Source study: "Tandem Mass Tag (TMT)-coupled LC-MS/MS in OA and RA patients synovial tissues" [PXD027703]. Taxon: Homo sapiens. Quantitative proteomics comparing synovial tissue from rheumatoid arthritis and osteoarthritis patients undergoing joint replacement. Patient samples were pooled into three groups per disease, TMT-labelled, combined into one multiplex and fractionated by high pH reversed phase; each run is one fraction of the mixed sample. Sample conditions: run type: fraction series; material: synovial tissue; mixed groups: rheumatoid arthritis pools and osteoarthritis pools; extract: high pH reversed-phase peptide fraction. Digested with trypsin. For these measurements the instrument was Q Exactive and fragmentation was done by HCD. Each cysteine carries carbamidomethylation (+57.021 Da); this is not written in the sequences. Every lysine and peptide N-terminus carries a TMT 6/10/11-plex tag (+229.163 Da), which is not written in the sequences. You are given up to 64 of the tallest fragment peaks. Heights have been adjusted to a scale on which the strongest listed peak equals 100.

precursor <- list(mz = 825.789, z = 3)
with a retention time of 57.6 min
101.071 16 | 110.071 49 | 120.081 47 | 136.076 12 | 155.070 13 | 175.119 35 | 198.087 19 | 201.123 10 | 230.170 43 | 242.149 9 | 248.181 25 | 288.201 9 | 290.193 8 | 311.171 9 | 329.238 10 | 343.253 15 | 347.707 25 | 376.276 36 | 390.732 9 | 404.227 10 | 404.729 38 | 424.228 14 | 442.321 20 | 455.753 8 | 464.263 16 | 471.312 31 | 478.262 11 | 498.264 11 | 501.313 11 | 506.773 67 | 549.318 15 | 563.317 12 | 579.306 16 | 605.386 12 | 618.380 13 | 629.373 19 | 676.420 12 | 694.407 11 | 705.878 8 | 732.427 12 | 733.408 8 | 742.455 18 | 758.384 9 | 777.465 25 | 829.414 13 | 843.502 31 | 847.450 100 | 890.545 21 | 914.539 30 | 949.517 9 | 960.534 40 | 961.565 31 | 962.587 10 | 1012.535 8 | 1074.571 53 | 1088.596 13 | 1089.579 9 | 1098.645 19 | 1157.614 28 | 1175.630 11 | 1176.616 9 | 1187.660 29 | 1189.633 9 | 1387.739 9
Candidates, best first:
1. IQFNDLQSLLCATLQNVLR 0.99
Chemical formula: C106[13C]4H184N29[15N]O32S
Theoretical neutral mass: 2474.3518 Da
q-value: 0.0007
Protein: Importin subunit beta-1 (KPNB1, Q14974)
Protein's organism: Homo sapiens
Order not shown by the fragments: N16-V17
Peak annotations:
mz,ion
175.12,y1
288.20,y2
501.31,y4
629.37,y5
742.46,y6
843.50,y7
914.54,y8
1074.57,y9
1187.66,y10
343.25,b1
471.31,b2
618.38,b3
732.43,b4
847.45,b5
960.53,b6
1088.60,b7
1175.63,b8
1157.61,b8-H2O
201.12,int. SL
242.15,int. LQ
101.07,Imm-Q
120.08,Imm-F
230.17,cleaved tag